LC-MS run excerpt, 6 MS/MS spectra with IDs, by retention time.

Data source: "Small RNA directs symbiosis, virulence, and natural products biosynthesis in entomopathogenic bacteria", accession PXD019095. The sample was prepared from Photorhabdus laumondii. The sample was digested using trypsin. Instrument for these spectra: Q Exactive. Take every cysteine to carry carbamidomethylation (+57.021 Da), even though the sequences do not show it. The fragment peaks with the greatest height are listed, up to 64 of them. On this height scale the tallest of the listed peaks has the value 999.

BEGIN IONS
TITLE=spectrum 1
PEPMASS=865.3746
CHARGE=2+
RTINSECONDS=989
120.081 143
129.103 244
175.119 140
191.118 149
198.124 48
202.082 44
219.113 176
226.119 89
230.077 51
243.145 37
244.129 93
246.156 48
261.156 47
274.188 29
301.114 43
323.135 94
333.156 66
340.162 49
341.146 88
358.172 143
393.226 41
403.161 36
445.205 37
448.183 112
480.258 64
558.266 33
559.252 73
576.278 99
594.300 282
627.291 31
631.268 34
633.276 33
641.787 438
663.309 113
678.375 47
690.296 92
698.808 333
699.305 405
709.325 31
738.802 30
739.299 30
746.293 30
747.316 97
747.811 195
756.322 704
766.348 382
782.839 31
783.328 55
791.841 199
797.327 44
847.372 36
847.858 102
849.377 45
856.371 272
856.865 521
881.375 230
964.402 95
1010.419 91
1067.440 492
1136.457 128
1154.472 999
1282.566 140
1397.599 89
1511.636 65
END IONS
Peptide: FANN(deam)KSGEDGDNSFAR 0.95
Chemical formula: C71H104N22O29
Calculated mass: 1728.7340 Da
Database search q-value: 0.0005
Observed mass: 1728.735 Da
Order taken from the database: none
Explained peaks:
m/z 120.08: imm(F)
m/z 175.12: y1
m/z 191.12: a2
m/z 202.08: internal-NS
m/z 219.11: b2
m/z 230.08: internal-NN(deam)
m/z 244.13: internal-N(deam)K
m/z 246.16: y2
m/z 301.11: internal-ANN(deam)
m/z 333.16: b3
m/z 358.17: internal-NN(deam)K
m/z 393.23: y3
m/z 445.21: internal-NN(deam)KS
m/z 448.18: b4
m/z 480.26: y4
m/z 558.27: b5-H2O
m/z 559.25: b5-NH3
m/z 576.28: b5
m/z 594.30: y5
m/z 633.28: y12-NH3(2+)
m/z 641.79: y12(2+)
m/z 663.31: b6
m/z 690.30: y13-H2O(2+)
m/z 699.31: y13(2+)
m/z 709.33: y6
m/z 747.32: y14-H2O(2+)
m/z 747.81: y14-NH3(2+)
m/z 756.32: y14(2+)
m/z 766.35: y7
m/z 782.84: y15-H2O(2+)
m/z 783.33: y15-NH3(2+)
m/z 791.84: y15(2+)
m/z 849.38: b8
m/z 856.37: parent-H2O(2+)
m/z 856.87: parent-NH3(2+)
m/z 881.38: y8
m/z 964.40: b9
m/z 1010.42: y9
m/z 1067.44: y10
m/z 1136.46: b11
m/z 1154.47: y11
m/z 1282.57: y12
m/z 1397.60: y13
m/z 1511.64: y14

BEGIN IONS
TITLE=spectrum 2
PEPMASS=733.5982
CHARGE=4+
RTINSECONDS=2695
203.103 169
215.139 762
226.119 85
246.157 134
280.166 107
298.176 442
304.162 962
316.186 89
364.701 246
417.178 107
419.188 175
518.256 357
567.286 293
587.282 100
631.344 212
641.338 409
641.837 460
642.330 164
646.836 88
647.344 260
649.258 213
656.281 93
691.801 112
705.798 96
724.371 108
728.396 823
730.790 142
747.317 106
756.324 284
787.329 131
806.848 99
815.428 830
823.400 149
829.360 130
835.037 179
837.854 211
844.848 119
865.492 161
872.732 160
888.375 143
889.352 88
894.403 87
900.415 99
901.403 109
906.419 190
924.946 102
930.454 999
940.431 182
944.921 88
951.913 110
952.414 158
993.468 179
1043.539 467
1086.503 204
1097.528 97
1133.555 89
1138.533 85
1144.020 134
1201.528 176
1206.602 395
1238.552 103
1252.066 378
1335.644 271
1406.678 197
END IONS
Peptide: ITTLTDN(deam)GEHFSAHAEYLDSPIVDER 0.90
Chemical formula: C127H191N33O47
Calculated mass: 2930.3570 Da
Observed mass: 2930.364 Da
Order taken from the database: I1-T2, G8-E9, F11-H14, E25-R26
Explained peaks:
m/z 203.10: internal-TT
m/z 215.14: b2
m/z 298.18: b3-H2O
m/z 304.16: y2
m/z 316.19: b3
m/z 364.70: y6(2+)
m/z 419.19: y3
m/z 518.26: y4
m/z 631.34: y5
m/z 728.40: y6
m/z 815.43: y7
m/z 835.04: y22(3+)
m/z 872.73: y23(3+)
m/z 906.42: y24(3+)
m/z 924.95: y16(2+)
m/z 930.45: y8
m/z 944.92: b17(2+)
m/z 993.47: y17(2+)
m/z 1043.54: y9
m/z 1086.50: y19(2+)
m/z 1144.02: y20(2+)
m/z 1201.53: y21(2+)
m/z 1206.60: y10
m/z 1252.07: y22(2+)
m/z 1335.64: y11
m/z 1406.68: y12

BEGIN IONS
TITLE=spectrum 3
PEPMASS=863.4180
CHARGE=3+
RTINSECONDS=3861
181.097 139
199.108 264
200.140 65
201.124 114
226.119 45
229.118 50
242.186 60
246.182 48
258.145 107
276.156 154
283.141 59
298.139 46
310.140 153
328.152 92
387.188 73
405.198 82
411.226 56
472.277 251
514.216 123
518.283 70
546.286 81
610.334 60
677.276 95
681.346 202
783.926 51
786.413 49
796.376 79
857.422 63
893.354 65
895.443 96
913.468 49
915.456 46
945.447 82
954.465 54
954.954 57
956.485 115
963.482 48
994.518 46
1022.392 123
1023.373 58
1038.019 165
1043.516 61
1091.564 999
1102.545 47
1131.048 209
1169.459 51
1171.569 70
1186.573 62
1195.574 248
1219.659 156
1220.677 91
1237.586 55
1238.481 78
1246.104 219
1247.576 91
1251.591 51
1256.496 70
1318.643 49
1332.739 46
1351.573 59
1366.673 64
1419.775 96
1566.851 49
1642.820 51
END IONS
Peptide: PTEGEYSEEFSLKPVVDYLEEK 0.99
Chemical formula: C117H174N24O42
Calculated mass: 2587.2217 Da
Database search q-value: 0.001
Observed mass: 2587.232 Da
Order taken from the database: S7-E8, E21-K22
Explained peaks:
m/z 181.10: b2-H2O
m/z 199.11: b2
m/z 201.12: internal-SL
m/z 242.19: internal-LK
m/z 258.15: y2-H2O
m/z 276.16: y2
m/z 310.14: b3-H2O
m/z 328.15: b3
m/z 387.19: y3-H2O
m/z 405.20: y3
m/z 411.23: internal-PVVD
m/z 514.22: b5
m/z 518.28: y4
m/z 546.29: y9(2+)
m/z 610.33: y10(2+)
m/z 677.28: b6
m/z 681.35: y5
m/z 783.93: y13(2+)
m/z 796.38: y6
m/z 857.42: parent-H2O(3+)
m/z 893.35: b8
m/z 895.44: y7
m/z 945.45: b17-H2O(2+)
m/z 956.49: y16(2+)
m/z 994.52: y8
m/z 1022.39: b9
m/z 1038.02: y17(2+)
m/z 1091.56: y9
m/z 1102.55: y18(2+)
m/z 1131.05: y19(2+)
m/z 1169.46: b10
m/z 1186.57: y20-H2O(2+)
m/z 1195.57: y20(2+)
m/z 1219.66: y10
m/z 1220.68: y10 13C
m/z 1237.59: y21-NH3(2+)
m/z 1238.48: b11-H2O
m/z 1246.10: y21(2+)
m/z 1256.50: b11
m/z 1332.74: y11
m/z 1351.57: b12-H2O
m/z 1419.78: y12
m/z 1566.85: y13

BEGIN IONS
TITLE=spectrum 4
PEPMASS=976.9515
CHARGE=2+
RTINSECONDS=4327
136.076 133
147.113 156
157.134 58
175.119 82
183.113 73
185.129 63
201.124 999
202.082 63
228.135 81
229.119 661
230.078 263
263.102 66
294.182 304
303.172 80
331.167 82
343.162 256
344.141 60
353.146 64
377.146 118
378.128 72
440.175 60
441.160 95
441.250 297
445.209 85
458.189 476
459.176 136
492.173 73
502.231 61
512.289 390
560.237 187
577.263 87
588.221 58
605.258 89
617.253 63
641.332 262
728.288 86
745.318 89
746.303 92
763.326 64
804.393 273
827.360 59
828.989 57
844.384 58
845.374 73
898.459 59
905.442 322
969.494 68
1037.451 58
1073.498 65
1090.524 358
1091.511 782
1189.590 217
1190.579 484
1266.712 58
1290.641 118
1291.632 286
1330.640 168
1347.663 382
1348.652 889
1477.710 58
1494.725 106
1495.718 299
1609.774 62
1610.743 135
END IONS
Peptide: DLNDFGTVN(deam)ATYEAFFK 0.95
Chemical formula: C90H125N19O30
Calculated mass: 1951.8840 Da
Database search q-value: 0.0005
Observed mass: 1951.888 Da
Order taken from the database: D1-L2, N9-A10
Explained peaks:
m/z 136.08: imm(Y)
m/z 147.11: y1
m/z 201.12: a2
m/z 202.08: internal-ND-CO
m/z 228.14: internal-LN
m/z 229.12: b2
m/z 230.08: internal-ND
m/z 263.10: internal-DF
m/z 294.18: y2
m/z 343.16: b3
m/z 377.15: internal-NDF
m/z 440.18: b4-H2O
m/z 441.16: b4-NH3
m/z 441.25: y3
m/z 458.19: b4
m/z 512.29: y4
m/z 577.26: a5
m/z 605.26: b5
m/z 641.33: y5
m/z 745.32: b7-H2O
m/z 746.30: b7-NH3
m/z 763.33: b7
m/z 804.39: y6
m/z 844.38: b8-H2O
m/z 845.37: b8-NH3
m/z 905.44: y7
m/z 1073.50: y9-H2O
m/z 1091.51: y9
m/z 1190.58: y10
m/z 1291.63: y11
m/z 1330.64: y12-H2O
m/z 1348.65: y12
m/z 1477.71: y13-H2O
m/z 1495.72: y13
m/z 1610.74: y14

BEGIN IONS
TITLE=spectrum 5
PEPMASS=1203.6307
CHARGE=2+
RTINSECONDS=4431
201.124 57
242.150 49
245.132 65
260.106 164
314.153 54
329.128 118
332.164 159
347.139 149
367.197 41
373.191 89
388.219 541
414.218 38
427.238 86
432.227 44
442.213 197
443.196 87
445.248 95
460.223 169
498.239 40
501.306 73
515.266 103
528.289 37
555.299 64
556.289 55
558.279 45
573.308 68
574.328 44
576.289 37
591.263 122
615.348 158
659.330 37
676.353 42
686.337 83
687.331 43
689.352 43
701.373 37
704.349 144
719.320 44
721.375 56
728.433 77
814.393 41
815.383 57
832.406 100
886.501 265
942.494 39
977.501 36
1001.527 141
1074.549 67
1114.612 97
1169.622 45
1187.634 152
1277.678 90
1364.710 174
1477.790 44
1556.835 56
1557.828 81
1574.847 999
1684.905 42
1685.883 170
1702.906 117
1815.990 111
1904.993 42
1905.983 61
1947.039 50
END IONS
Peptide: MQSLMLQPISYIN(deam)GTINLPGSK 0.99
Chemical formula: C106H176N26O33S2
Calculated mass: 2405.2335 Da
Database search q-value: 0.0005
Observed mass: 2405.247 Da
Order taken from the database: M1-Q2, G14-T15, P19-K22
Explained peaks:
m/z 201.12: internal-SL
m/z 242.15: internal-LQ
m/z 245.13: internal-LM
m/z 260.11: b2
m/z 314.15: internal-SLM-H2O
m/z 329.13: b3-H2O
m/z 332.16: internal-SLM
m/z 347.14: b3
m/z 373.19: internal-MLQ
m/z 388.22: y4
m/z 432.23: a4
m/z 442.21: b4-H2O
m/z 443.20: b4-NH3
m/z 445.25: internal-SLML
m/z 460.22: b4
m/z 501.31: y5
m/z 574.33: internal-PISYI
m/z 591.26: b5
m/z 615.35: y6
m/z 676.35: a6
m/z 686.34: b6-H2O
m/z 687.33: b6-H2O 13C
m/z 689.35: internal-PISYIN(deam)
m/z 704.35: b6
m/z 728.43: y7
m/z 814.39: b7-H2O
m/z 815.38: b7-NH3
m/z 832.41: b7
m/z 886.50: y9
m/z 1001.53: y10
m/z 1114.61: y11
m/z 1277.68: y12
m/z 1364.71: y13
m/z 1477.79: y14
m/z 1556.84: y15-H2O
m/z 1557.83: y15-NH3
m/z 1574.85: y15
m/z 1684.91: y16-H2O
m/z 1685.88: y16-NH3
m/z 1702.91: y16
m/z 1815.99: y17
m/z 1947.04: y18

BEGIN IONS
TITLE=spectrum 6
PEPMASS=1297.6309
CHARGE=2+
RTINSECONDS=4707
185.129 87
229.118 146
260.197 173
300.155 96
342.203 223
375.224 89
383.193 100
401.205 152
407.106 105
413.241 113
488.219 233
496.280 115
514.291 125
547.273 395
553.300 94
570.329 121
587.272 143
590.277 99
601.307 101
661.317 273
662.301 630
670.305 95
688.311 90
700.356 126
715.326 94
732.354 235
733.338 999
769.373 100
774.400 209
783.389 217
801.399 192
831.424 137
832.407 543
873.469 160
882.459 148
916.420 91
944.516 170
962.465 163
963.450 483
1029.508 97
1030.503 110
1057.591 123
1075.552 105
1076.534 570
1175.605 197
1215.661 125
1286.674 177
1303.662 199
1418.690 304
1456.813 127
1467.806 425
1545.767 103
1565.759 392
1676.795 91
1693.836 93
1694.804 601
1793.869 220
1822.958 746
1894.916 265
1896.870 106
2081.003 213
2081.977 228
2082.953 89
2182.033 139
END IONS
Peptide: LDIATGETVEFDQVLMVAN(deam)GDDIK 0.98
Chemical formula: C112H180N26O42S
Calculated mass: 2593.2469 Da
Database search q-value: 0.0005
Observed mass: 2593.247 Da
Order taken from the database: L1-D2, G6-E7, G20-D21, I23-K24
Explained peaks:
m/z 185.13: internal-IA
m/z 229.12: b2
m/z 260.20: y2
m/z 300.16: internal-DIA
m/z 342.20: b3
m/z 375.22: y3
m/z 401.21: internal-DIAT
m/z 413.24: b4
m/z 496.28: b5-H2O
m/z 514.29: b5
m/z 547.27: y5
m/z 553.30: b6-H2O
m/z 662.30: y6
m/z 700.36: b7
m/z 715.33: y7-H2O
m/z 733.34: y7
m/z 783.39: y14(2+)
m/z 801.40: b8
m/z 832.41: y8
m/z 882.46: b9-H2O
m/z 963.45: y9
m/z 1029.51: b10
m/z 1030.50: b10 13C
m/z 1076.53: y10
m/z 1175.61: y11
m/z 1303.66: y12
m/z 1418.69: y13
m/z 1565.76: y14
m/z 1676.80: y15-H2O
m/z 1694.80: y15
m/z 1793.87: y16
m/z 1894.92: y17
m/z 2081.00: y19
m/z 2081.98: y19 13C
m/z 2082.95: y19 13C2
m/z 2182.03: y20